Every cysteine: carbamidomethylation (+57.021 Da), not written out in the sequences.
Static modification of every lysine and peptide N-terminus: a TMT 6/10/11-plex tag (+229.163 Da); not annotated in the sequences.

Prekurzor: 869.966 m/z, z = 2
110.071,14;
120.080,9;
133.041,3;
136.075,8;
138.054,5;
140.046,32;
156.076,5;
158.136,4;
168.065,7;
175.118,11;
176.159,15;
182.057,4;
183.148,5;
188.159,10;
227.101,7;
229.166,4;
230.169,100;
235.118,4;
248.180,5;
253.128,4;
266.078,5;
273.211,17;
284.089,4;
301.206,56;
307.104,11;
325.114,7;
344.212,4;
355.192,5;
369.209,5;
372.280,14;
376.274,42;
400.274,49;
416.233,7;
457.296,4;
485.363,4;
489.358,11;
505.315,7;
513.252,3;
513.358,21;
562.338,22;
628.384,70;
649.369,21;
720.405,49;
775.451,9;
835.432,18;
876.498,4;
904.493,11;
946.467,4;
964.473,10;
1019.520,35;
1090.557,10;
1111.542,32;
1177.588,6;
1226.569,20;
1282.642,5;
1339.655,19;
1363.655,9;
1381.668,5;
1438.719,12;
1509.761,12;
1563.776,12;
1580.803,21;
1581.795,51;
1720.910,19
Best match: AVLDFEDASGEK
ID confidence: 0.99
PTMs: only the fixed ones; Chemical formula: C71[13C]8H125N15[15N]2O26; Calculated mass: 1737.9191 Da; Intensity explained: 67%; Backbone bonds with an ion: 11 of 11; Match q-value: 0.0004; From protein: Major vault protein (NEMVEDRAFT_v1g190506, A7SJL4); Location: 129-140; Organism: Nematostella vectensis; Measured neutral mass: 1737.917 Da; Order not shown by the fragments: none
Assignments:
y_1	376.274
y_2	505.315
y_3	562.338
y_4	649.369
y_5	720.405
y_6	835.432
y_7	964.473
y_8	1111.542
y_9	1226.569
y_10	1339.655
y_11	1438.719
b_1	301.206
b_2	400.274
b_3	513.358
b_4	628.384
b_5	775.451
b_6	904.493
b_7	1019.520
b_8	1090.557
b_9	1177.588
b_11	1363.655
y_7-H2O	946.467
a_1	273.211
a_2	372.280
a_3	485.363
a_6	876.498
immonium F	120.080
cleaved tag	230.169

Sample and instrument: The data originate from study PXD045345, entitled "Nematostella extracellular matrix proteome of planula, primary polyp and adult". The sample comes from Nematostella vectensis. Sample details: material: decellularized mesoglea (extracellular matrix). Protease used: trypsin. Acquisition was done on Q Exactive.